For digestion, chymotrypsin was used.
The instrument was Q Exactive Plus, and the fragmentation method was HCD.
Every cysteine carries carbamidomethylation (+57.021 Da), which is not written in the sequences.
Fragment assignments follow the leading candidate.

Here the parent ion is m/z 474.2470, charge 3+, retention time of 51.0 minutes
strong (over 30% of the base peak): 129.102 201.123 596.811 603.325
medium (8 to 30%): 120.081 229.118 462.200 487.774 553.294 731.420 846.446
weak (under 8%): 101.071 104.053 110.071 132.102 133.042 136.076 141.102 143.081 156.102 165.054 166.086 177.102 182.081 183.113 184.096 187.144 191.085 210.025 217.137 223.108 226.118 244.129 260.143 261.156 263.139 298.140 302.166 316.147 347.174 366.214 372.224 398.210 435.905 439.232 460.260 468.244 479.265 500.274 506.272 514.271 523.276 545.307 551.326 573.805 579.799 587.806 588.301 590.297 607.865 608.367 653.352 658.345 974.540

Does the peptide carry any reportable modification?
None to report.

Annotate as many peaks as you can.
[(104.053, "M immonium"), (120.081, "F immonium"), (166.086, "y1"), (201.123, "a2"), (229.118, "b2"), (244.129, "int KD"), (260.143, "int MK"), (263.139, "y2"), (298.140, "b3-H2O"), (302.166, "y5²⁺"), (316.147, "b3"), (347.174, "int SMK"), (366.214, "y6²⁺"), (372.224, "int KDK"), (398.210, "y10³⁺"), (435.905, "y11³⁺"), (460.260, "int LSMK"), (462.200, "int SMKD"), (468.244, "precursor-H2O³⁺"), (479.265, "y8-NH3²⁺"), (487.774, "y8²⁺"), (506.272, "y4"), (553.294, "y9²⁺"), (579.799, "b10²⁺"), (587.806, "y10-H2O²⁺"), (588.301, "y10-NH3²⁺"), (596.811, "y10²⁺"), (603.325, "y5"), (653.352, "y11²⁺"), (731.420, "y6"), (846.446, "y7"), (974.540, "y8")]

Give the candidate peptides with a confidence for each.
DLSMKDKPRSPF, 99%